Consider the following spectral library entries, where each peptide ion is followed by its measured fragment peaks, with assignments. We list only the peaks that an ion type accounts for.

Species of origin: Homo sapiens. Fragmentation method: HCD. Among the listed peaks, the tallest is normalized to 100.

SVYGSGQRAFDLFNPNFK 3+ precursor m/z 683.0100
147.113, 5 <y1>
159.113, 100 <a2>
187.108, 27 <b2>
212.104, 14 <internal NP>
221.093, 5 <internal YG>
294.181, 13 <y2>
488.251, 13 <y4-NH3>
505.279, 32 <y4>
619.321, 13 <y5>
766.393, 12 <y6>
820.923, 6 <y14++>
849.423, 48 <y15++>
879.476, 13 <y7>
921.951, 4 <y16-H2O++>
922.455, 5 <y16-NH3++>
930.959, 62 <y16++>
Reliability: firm

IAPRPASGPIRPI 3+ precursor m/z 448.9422
157.134, 33 <a2>
185.129, 15 <b2>
229.155, 11 <y2>
254.161, 25 <internal PR>
298.200, 6 <y5++>
325.199, 3 <internal APR>
368.229, 3 <y3-NH3>
385.257, 5 <y3>
422.251, 3 <internal APRP>
454.272, 3 <y9++>
498.340, 8 <y4>
532.321, 3 <y10++>
566.305, 9 <internal PRPASG>
572.337, 3 <y11-NH3++>
580.849, 100 <y11++>
595.393, 7 <y5>
616.367, 44 <y12++>
652.414, 5 <y6>
739.444, 4 <y7>
793.464, 2 <y8-NH3>
810.484, 3 <y8>
907.536, 41 <y9>
Reliability: firm

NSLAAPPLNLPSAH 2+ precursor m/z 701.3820
110.072, 11 <H immonium>
156.078, 24 <y1>
173.130, 9 <internal SL-CO>
174.089, 10 <a2>
183.150, 11 <internal PL-CO>
184.073, 9 <b2-H2O>
201.125, 10 <internal SL>
202.084, 30 <b2>
211.146, 12 <internal PL>
254.152, 15 <internal SLA-H2O>
272.162, 10 <internal SLA>
287.174, 11 <a3>
297.158, 26 <b3-H2O>
298.140, 23 <b3-NH3>
308.198, 9 <internal PPL>
315.169, 72 <b3>
325.190, 20 <internal PLN>
368.196, 10 <b4-H2O>
369.178, 16 <b4-NH3>
386.206, 17 <b4>
411.199, 41 <y4>
412.220, 16 <internal NLPS>
422.246, 20 <internal PPLN>
473.266, 11 <y9++>
535.328, 41 <internal PPLNL>
848.469, 12 <y8>
927.513, 9 <y9-H2O>
945.522, 100 <y9>
1016.561, 10 <y10>
Reliability: firm

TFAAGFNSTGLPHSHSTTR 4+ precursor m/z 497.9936
120.081, 63 <F immonium>
143.081, 11 <internal AA>
175.119, 13 <y1>
221.128, 100 <a2>
235.120, 12 <internal PH>
249.123, 39 <b2>
320.160, 11 <b3>
413.201, 14 <y7++>
452.721, 15 <y8-H2O++>
461.727, 77 <y8++>
546.780, 29 <y10++>
597.306, 22 <y11++>
601.302, 14 <y5>
640.819, 18 <y12++>
688.334, 31 <y6>
922.446, 40 <y8>
Reliability: firm

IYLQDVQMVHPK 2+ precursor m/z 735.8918
129.102, 16 <y1-H2O>
136.076, 53 <Y immonium>
147.113, 10 <y1>
242.148, 20 <internal LQ>
244.166, 45 <y2>
249.160, 100 <a2>
277.155, 87 <b2>
357.176, 19 <internal LQD>
363.213, 10 <y3-H2O>
381.225, 40 <y3>
480.294, 12 <y4>
597.820, 28 <y10++>
611.337, 19 <y5>
722.364, 10 <y6-NH3>
739.393, 33 <y6>
953.488, 70 <y8>
1064.515, 19 <y9-NH3>
1081.545, 50 <y9>
1194.635, 48 <y10>
Reliability: firm